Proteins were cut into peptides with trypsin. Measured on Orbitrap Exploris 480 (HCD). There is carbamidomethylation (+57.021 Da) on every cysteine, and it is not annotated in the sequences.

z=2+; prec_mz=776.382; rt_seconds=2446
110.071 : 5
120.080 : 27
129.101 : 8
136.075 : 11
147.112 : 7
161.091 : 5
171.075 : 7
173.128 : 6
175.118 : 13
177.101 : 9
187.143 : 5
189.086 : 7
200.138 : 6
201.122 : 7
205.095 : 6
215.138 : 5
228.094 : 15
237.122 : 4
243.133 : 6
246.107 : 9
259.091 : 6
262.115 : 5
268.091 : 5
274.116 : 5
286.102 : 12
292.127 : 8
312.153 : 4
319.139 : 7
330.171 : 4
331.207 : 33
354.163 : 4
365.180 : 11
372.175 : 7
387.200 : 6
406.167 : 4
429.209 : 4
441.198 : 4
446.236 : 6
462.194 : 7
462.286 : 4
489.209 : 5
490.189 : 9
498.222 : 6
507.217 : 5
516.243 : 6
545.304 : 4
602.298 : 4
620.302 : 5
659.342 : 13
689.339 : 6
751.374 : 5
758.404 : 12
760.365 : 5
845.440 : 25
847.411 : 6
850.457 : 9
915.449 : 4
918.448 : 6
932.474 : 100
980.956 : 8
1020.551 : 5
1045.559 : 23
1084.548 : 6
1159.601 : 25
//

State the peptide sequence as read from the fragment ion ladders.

The precursor at m/z 776.382, charge 2+, has a neutral mass of 1550.749 Da.

y ladder (C-terminus first), start = water + proton (19.018):
y1 175.118: +156.100 = R
y 331.207: +156.089 = a gap, perhaps R, or G + V
y 446.236: +115.029 = D
y 545.304: +99.068 = V
y 659.342: +114.038 = N
y 758.404: +99.062 = V
y 845.440: +87.036 = S
y 932.474: +87.034 = S
y 1045.559: +113.085 = L/I
y 1159.601: +114.042 = N
Beyond the last y ion, up to the whole peptide (MH+): 392.16 = a stretch that the mass alone does not identify

b series, read from the N-terminus, starting from a proton (1.007):
b2 189.086: +188.079 = a gap, perhaps G + M, or S + T
b3 246.107: +57.021 = G
b5 507.217: +261.110 = a gap, perhaps F + N
b6 620.302: +113.085 = L/I

b 246.107 plus y 1159.601 differs from the neutral mass plus two protons by 147.06 = F

Result: {188.079}GFNLSSVNVD{156.089}R, incomplete where a mass is shown. I and L are not distinguished.

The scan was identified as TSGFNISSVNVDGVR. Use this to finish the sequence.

188.079 = TS (calculated 188.080)
156.089 = GV (calculated 156.090)
Calculated mass 1550.769 Da; observed 1550.749 Da.

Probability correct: 0.90
Marked peaks:
- y1, 175.118
- y3, 331.207
- y4, 446.236
- y5, 545.304
- y6, 659.342
- y7, 758.404
- y8, 845.440
- y9, 932.474
- y10, 1045.559
- y11, 1159.601
- b2, 189.086
- b3, 246.107
- b5, 507.217
- b6, 620.302
- y4-NH3, 429.209
- y9-NH3, 915.449
- b2-H2O, 171.075
- b3-H2O, 228.094
- b5-H2O, 489.209
- b5-NH3, 490.189
- a2, 161.091
- int(IS-CO), 173.128
- int(GF-CO), 177.101
- int(IS), 201.122
- int(GF), 205.095
- int(FN), 262.115
- int(SGF-H2O), 274.116
- int(SGF), 292.127
- int(GFN), 319.139
- int(SGFN), 406.167
- imm F, 120.080